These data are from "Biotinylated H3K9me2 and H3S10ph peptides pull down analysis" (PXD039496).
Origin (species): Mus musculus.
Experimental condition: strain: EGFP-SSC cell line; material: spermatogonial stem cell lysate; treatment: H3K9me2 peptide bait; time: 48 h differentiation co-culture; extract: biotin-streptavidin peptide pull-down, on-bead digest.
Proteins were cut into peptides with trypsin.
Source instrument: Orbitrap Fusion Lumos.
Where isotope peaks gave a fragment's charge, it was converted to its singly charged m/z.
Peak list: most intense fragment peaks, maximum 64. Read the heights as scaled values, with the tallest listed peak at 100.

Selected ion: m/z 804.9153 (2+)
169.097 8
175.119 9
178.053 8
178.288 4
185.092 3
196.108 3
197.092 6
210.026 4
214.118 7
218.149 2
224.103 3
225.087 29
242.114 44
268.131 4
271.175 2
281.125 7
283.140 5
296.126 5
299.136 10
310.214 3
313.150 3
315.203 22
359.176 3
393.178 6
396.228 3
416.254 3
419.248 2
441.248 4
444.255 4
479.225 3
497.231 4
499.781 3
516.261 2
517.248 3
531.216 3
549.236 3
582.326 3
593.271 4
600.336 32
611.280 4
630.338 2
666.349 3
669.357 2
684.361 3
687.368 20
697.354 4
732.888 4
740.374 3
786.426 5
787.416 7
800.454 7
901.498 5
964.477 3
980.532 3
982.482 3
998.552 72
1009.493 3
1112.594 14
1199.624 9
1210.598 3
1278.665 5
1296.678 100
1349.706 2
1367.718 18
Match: (cam)-SPAPSNPTLSPSTPAK (0.60)
Precursor neutral mass: 1607.816 Da
Matched peaks:
169.10 internal PA
185.09 internal PS
214.12 a2
218.15 y2
224.10 b2-H2O
242.11 b2
281.13 internal PSN-H2O
299.14 internal PSN
313.15 b3
315.20 y3
416.25 y4
479.23 b5-H2O
497.23 b5
499.78 y10^2
582.33 y6-H2O
593.27 b6-H2O
600.34 y6
611.28 b6
669.36 y7-H2O
684.36 y14^2
687.37 y7
732.89 y15^2
800.45 y8
901.50 y9
980.53 y10-H2O
998.55 y10
1009.49 b10
1112.59 y11
1199.62 y12
1278.67 y13-H2O
1296.68 y13
1349.71 y14-H2O
1367.72 y14